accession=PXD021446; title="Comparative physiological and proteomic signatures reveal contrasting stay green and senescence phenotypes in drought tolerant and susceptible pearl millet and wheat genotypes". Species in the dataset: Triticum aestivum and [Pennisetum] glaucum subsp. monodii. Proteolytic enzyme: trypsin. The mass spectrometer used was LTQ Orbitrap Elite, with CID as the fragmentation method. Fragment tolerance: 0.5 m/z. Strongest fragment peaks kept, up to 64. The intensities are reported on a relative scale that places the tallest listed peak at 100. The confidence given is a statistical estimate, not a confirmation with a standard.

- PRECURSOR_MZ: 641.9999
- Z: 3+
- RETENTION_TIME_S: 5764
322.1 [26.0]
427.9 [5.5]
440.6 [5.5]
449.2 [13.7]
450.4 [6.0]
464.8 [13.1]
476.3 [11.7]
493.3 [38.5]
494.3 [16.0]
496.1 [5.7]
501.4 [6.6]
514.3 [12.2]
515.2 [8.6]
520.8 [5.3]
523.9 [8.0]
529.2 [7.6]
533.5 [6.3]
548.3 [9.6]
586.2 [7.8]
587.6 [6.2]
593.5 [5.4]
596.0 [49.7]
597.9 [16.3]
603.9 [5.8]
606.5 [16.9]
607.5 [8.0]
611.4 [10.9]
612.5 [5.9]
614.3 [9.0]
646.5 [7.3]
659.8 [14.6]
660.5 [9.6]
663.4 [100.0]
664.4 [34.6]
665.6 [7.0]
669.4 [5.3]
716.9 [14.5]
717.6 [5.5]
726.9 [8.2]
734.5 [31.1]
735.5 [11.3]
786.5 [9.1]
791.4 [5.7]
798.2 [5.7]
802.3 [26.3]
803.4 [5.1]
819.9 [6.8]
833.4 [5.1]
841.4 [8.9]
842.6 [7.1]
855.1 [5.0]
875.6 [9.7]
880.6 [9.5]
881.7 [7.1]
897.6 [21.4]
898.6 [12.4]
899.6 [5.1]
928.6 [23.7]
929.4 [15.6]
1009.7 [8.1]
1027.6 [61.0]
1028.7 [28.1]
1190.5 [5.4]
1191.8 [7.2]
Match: IEEELGDAAVYAGLK(carb)FR, 0.90
Modified residues: carbamylation on K15
Monoisotopic mass: 1922.9738 Da
Precursor mass error: +2.1 ppm
Share of listed intensity explained: 71%
Bond coverage: 12 of 16
Fragment ions:
  322.1 y2+
  464.8 b9++
  476.3 y3-NH3+
  493.3 y3+
  494.3 y3+ M+1
  501.4 b4+
  514.3 b10++
  596.0 b11++
  606.5 y4+
  607.5 y4+ M+1
  614.3 b5+
  646.5 y5-NH3+
  659.8 b13++
  663.4 y5+
  664.4 y5+ M+1
  734.5 y6+
  735.5 y6+ M+1
  786.5 b7+
  802.3 b15++
  841.4 y15++
  875.6 b16++
  880.6 y7-NH3+
  897.6 y7+
  898.6 y7+ M+1
  928.6 b9+
  929.4 b9+ M+1
  1027.6 b10+
  1028.7 b10+ M+1